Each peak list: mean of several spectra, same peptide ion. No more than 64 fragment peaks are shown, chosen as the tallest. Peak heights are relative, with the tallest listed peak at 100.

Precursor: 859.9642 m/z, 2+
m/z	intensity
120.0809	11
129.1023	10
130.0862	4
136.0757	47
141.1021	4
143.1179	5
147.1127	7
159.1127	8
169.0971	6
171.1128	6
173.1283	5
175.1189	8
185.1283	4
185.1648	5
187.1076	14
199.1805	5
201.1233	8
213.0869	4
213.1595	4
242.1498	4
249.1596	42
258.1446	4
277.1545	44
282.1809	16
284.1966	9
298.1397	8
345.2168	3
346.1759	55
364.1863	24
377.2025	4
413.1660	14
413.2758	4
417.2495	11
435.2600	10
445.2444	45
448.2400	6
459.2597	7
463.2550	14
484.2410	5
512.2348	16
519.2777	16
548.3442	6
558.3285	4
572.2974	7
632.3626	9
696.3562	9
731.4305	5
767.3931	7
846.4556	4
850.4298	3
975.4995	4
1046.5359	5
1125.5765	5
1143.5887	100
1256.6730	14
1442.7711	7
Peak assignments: 147.11: y1+ +K | 377.20: y3+ +TE | 448.24: y4+ +A | 519.28: y5+ +A | 632.36: y6+ +I | 731.43: y7+ +V | 846.46: y8+ +D | 975.50: y9+ +E | 1046.54: y10+ +A | 1143.59: y11+ +P | 572.30: y11++ | 1256.67: y12+ +I | 1442.77: y14+ +SV | 277.15: b2+ +YL | 364.19: b3+ +S | 463.26: b4+ +V | 129.10: y1-H2O+ | 130.09: y1-NH3+ | 258.14: y2-H2O+ | 1125.58: y11-H2O+ | 346.18: b3-H2O+ | 445.24: b4-H2O+ | 558.33: b5-H2O+ | 249.16: a2+ | 435.26: a4+ | 141.10: internal PA-CO | 159.11: internal SV-CO | 169.10: internal PA | 173.13: internal LS-CO | 185.13: internal IA | 185.16: internal VI-CO | 187.11: internal SV | 201.12: internal LS | 213.16: internal VI | 282.18: internal IPA | 284.20: internal VIA | 298.14: internal PAE | 413.17: internal PAED | 413.28: internal LSVI | 512.23: internal PAEDV | 136.08: immonium Y
Call: YLSVIPAEDVIAATEK - firm, 99%
Calculated mass: 1717.9138 Da | Share of listed intensity explained: 87% | Protein match: Lipopolysaccharide heptosyltransferase 3 (waaQ, P25742) | Organism: Escherichia coli | Residues the ladder does not order: Y1-L2, T14-E15

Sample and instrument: The sample was obtained from Escherichia coli. Fragment ions were generated by HCD.